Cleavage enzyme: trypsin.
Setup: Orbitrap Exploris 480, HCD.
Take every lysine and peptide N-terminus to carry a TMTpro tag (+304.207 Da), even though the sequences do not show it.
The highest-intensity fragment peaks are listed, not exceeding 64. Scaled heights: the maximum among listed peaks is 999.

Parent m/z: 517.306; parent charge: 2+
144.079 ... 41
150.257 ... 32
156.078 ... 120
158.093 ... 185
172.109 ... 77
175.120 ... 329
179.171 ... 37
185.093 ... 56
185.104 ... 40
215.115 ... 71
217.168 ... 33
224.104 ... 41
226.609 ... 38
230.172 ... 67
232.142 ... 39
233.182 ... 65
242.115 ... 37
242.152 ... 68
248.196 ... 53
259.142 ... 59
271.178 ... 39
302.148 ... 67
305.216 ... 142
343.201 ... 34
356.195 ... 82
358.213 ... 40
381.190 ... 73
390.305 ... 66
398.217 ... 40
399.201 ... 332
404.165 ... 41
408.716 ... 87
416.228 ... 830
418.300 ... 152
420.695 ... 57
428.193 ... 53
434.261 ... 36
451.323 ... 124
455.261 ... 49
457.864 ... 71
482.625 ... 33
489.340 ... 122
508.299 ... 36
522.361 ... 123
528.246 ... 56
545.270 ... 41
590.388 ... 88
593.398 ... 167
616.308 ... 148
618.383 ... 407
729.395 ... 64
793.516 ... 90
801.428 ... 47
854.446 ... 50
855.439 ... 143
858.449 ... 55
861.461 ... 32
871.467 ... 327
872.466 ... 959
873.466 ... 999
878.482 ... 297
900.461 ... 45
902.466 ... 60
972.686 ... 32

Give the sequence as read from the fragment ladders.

Precursor record: m/z 517.306 | charge 2+ | neutral mass 1032.597 Da.

The y ions, taken from the C-terminus, build up from water plus a proton (19.018):
y1 175.120: +156.102 = R
y2 232.142: +57.022 = G
y4 416.228: +184.086 = a gap that fits P + S (order open)
y5 545.270: +129.042 = E
y6 616.308: +71.038 = A
The last y ion falls 417.30 short of MH+, which corresponds to L/I with the terminal +304.21

The b-ion series, read from the N-terminus, with a start of 1.007 (one proton):
b1 418.300: +417.293 = L/I with the terminal +304.21
b2 489.340: +71.040 = A
b3 618.383: +129.043 = E

Reading, N- to C-terminus: LAE<gap 184.086>GR (unresolved stretches are given as masses). L is written for L/I.

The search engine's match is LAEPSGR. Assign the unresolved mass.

PS weighs 184.085, for the gap of 184.086.
The whole peptide comes to 1032.589 Da, against 1032.597 measured.

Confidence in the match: 0.98
Assignments:
158.093 y1-17
175.120 y1
215.115 y2-17
224.104 internal-PSG-18
232.142 y2
242.115 internal-PSG
302.148 y3-17
305.216 intact tag
390.305 a1
398.217 y4-18
399.201 y4-17
416.228 y4
418.300 b1
489.340 b2
508.299 parent-18^2
528.246 y5-17
545.270 y5
590.388 a3
616.308 y6
618.383 b3